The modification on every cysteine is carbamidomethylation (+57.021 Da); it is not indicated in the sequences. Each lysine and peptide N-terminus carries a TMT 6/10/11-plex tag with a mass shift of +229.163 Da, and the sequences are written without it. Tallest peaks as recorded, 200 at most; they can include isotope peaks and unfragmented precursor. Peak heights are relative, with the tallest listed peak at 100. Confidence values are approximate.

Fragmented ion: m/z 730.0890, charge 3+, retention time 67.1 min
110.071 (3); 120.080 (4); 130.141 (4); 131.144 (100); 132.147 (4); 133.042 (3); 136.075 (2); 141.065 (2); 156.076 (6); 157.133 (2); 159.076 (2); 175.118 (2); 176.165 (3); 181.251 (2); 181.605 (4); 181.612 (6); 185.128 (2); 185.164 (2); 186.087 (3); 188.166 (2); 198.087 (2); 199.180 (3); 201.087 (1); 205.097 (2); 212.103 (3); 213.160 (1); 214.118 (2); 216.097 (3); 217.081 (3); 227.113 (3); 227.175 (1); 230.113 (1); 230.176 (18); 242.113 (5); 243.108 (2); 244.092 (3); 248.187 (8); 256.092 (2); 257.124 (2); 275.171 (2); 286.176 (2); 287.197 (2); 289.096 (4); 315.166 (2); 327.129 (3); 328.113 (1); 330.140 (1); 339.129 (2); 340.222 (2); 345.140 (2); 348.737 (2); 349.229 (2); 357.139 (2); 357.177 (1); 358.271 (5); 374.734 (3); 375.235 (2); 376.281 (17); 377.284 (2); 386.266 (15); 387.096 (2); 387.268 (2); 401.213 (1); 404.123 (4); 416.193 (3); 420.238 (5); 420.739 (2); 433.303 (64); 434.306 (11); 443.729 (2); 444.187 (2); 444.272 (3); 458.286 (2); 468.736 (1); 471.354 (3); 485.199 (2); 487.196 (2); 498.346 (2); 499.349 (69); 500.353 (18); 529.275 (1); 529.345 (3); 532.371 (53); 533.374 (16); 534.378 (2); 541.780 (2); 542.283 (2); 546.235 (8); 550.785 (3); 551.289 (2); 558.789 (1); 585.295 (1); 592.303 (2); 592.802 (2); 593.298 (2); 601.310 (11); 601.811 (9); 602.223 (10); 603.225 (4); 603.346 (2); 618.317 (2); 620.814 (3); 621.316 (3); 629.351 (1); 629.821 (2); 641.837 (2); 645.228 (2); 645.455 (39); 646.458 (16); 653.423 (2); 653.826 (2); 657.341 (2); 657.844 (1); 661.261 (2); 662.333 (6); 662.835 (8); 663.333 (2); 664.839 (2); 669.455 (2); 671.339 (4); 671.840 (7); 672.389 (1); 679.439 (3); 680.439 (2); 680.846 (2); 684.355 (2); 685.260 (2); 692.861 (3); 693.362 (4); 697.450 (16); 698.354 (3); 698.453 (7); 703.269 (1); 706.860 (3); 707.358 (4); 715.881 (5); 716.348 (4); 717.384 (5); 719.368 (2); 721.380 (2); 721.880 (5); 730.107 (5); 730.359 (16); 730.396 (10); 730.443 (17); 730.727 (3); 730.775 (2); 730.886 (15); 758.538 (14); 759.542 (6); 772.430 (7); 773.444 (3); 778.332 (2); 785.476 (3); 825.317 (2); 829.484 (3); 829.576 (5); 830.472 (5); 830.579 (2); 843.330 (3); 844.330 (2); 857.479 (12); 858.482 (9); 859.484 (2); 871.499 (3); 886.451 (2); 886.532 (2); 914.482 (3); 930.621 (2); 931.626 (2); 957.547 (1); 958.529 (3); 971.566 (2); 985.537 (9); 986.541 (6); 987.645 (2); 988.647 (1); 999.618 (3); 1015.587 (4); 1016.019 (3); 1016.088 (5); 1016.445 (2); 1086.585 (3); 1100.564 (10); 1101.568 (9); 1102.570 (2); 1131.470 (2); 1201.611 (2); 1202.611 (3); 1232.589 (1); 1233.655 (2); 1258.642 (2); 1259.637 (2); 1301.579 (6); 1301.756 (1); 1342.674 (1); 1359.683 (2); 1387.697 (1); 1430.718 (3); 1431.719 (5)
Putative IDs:
1. GVLPTCQDTGTAIIVGK	99%
Error: +5.2 ppm
Identified fragments: 131.144 is reporter, 499.349 is b3, 433.303 is y2, 532.371 is y3, 645.455 is y4, 500.353 is b3 isotope, 376.281 is y1, 697.450 is b5, 646.458 is y4 isotope, 533.374 is y3 isotope, 386.266 is b2, 758.538 is y5, 857.479 is b6, 434.306 is y2 isotope, 1100.564 is b8, 985.537 is b7, 1101.568 is b8 isotope, 858.482 is b6 isotope, 698.453 is b5 isotope, 986.541 is b7 isotope, 759.542 is y5 isotope, 829.576 is y6, 358.271 is a2, 289.096 is int CQ, 132.147 is reporter isotope, 130.141 is reporter, 679.439 is b5-H2O, 244.092 is int QD, 1202.611 is b9 isotope, 829.484 is a6, 212.103 is int GTA-H2O, 217.081 is int DT, 471.354 is a3, 199.180 is int II-CO, 133.042 is imm C(cam), 216.097 is int QD-CO, 1430.718 is b12, 487.196 is int PTCQ, 830.579 is y6 isotope, 287.197 is b1, 141.065 is int TG-H2O, 387.268 is b2 isotope, 1201.611 is b9, 157.133 is int AI-CO, 987.645 is y8, 377.284 is y1 isotope, 931.626 is y7 isotope, 185.164 is int VL-CO, 1259.637 is b10 isotope, 1359.683 is b11, 669.455 is a5, 680.439 is b5-H2O isotope, 930.621 is y7, 286.176 is int TAI, 1258.642 is b10, 185.128 is int AI, 534.378 is y3 2nd isotope, 1102.570 is b8 2nd isotope, 159.076 is int TG, 859.484 is b6 2nd isotope, 227.175 is int II, 1342.674 is b11-NH3, 230.113 is int GTA, 213.160 is int VL, 957.547 is a7, 988.647 is y8 isotope

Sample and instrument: The sample was sourced from Escherichia coli. The sample: strain: DH5-alpha; material: cell lysate digest; medium: LB broth. Digested with trypsin. Data were collected with HCD fragmentation on Orbitrap Fusion.